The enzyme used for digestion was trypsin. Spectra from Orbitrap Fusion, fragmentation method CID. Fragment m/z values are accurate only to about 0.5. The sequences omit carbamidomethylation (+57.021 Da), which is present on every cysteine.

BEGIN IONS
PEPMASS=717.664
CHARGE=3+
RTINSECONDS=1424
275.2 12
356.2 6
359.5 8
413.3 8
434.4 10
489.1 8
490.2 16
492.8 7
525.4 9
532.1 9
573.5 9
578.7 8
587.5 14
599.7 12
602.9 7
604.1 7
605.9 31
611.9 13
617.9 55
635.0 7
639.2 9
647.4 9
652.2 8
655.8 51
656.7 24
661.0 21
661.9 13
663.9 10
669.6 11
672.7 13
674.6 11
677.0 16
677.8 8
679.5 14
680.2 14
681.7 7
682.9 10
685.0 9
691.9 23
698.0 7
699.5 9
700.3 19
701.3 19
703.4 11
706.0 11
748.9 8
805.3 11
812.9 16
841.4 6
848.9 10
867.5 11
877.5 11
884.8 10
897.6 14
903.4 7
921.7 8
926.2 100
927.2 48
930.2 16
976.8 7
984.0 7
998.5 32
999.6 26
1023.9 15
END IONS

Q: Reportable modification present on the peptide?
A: No, none to report.

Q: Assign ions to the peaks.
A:
mz,ion
867.5,y8
434.4,y8++
691.9,y13++
812.9,y15++
877.5,y16++
926.2,y17++
617.9,y17+++
655.8,y18+++
679.5,y19+++
489.1,b9++
930.2,b18++
998.5,b19++
578.7,y11-H2O++
639.2,b6-NH3

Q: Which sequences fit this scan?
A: DANPEEIAHGHIHGEGGHHH
Reliability: near certain

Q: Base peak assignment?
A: m/z 926.2 is assigned as y17++, that is, the last 17 residues (PEEIAHGHIHGEGGHHH), charge 2+.